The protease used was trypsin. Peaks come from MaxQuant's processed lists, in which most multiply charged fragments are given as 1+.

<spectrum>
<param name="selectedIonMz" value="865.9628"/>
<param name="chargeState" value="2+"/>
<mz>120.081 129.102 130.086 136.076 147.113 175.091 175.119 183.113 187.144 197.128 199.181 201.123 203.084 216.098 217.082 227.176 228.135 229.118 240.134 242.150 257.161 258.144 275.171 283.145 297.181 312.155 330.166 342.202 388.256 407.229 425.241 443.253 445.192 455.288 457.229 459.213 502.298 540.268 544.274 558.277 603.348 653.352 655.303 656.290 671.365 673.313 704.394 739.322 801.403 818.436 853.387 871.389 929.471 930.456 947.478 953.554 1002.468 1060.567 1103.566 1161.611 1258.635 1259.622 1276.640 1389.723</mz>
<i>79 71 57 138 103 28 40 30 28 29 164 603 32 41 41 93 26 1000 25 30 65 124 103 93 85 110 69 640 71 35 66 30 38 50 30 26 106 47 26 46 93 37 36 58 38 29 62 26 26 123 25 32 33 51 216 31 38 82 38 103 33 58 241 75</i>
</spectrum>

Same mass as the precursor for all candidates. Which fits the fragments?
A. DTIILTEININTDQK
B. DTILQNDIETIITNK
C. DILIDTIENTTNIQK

Option C, DILIDTIENTTNIQK.

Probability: 0.99
Peaks accounted for: 129.102 [y1-H2O], 130.086 [y1-NH3], 147.113 [y1], 199.181 [IL-CO internal], 201.123 [a2], 216.098 [NT internal], 217.082 [DT internal], 227.176 [IL internal], 228.135 [NI internal], 229.118 [b2], 242.150 [IQ internal], 257.161 [y2-H2O], 258.144 [y2-NH3], 275.171 [y2], 312.155 [IDT-H2O internal], 330.166 [IDT internal], 342.202 [b3], 388.256 [y3], 443.253 [LIDT internal], 455.288 [b4], 502.298 [y4], 603.348 [y5], 653.352 [b6-H2O], 671.365 [b6], 704.394 [y6], 818.436 [y7], 929.471 [y8-H2O], 930.456 [y8-NH3], 947.478 [y8], 1060.567 [y9], 1161.611 [y10], 1258.635 [y11-H2O], 1259.622 [y11-NH3], 1276.640 [y11], 1389.723 [y12]